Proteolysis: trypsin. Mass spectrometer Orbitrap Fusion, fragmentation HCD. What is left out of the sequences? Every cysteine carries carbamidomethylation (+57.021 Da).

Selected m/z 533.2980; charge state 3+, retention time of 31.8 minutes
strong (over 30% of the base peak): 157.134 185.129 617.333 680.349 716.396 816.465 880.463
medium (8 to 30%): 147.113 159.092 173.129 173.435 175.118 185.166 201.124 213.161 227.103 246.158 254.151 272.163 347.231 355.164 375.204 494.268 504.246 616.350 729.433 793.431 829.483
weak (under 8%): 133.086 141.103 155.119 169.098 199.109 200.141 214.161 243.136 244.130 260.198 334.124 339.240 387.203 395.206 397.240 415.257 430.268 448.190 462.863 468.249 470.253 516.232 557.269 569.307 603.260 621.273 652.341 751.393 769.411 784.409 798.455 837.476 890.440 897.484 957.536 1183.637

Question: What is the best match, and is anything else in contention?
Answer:
1) IVTTPEQIVLEEAR (confidence 99%)

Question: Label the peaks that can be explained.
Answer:
175.118  y1
185.166  a2
213.161  b2
246.158  y2
355.164  PEQ internal
375.204  y3
397.240  b4-H2O
415.257  b4
468.249  PEQI internal
504.246  y4
617.333  y5
716.396  y6
751.393  b7-H2O
769.411  b7
829.483  y7
957.536  y8
1183.637  y10
Apparently also in the isolation window: ALSLWM(ox)SIK (2+, m/z 532.79): y1 147.113, b2 185.129, y2 260.198, b3 272.163, y3 347.231, y4 494.268, y5 680.349, y6 793.431, y7 880.463